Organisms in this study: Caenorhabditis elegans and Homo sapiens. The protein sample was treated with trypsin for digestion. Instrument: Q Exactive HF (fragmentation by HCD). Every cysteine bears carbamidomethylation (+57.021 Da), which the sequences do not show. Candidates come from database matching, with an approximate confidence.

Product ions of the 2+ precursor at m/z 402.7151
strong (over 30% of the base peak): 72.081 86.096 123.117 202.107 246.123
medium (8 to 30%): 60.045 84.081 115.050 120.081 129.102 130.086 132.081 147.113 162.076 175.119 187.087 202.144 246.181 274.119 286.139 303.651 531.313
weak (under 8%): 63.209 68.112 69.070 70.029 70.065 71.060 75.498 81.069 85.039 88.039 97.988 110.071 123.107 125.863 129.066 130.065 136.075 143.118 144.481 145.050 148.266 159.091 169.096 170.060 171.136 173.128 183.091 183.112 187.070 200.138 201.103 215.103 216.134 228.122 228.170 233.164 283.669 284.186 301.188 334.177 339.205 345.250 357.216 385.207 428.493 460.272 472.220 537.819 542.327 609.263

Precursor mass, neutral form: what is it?
The m/z less the proton mass (1.00728), all multiplied by 2, is 803.416 Da.

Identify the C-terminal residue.
It is lysine (K).

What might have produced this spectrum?
SWADVVK [0.99]

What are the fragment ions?
a1 (60.045), imm. V (72.081), imm. K-NH3 (84.081), imm. D (88.039), y1-H2O (129.102), y1-NH3 (130.086), y1 (147.113), imm. W (159.091), y2-H2O (228.170), a2 (246.123), y2 (246.181), b2 (274.119), ADV internal (286.139), y3 (345.250), ADVV internal (385.207), y4 (460.272), WADV internal (472.220), y5 (531.313)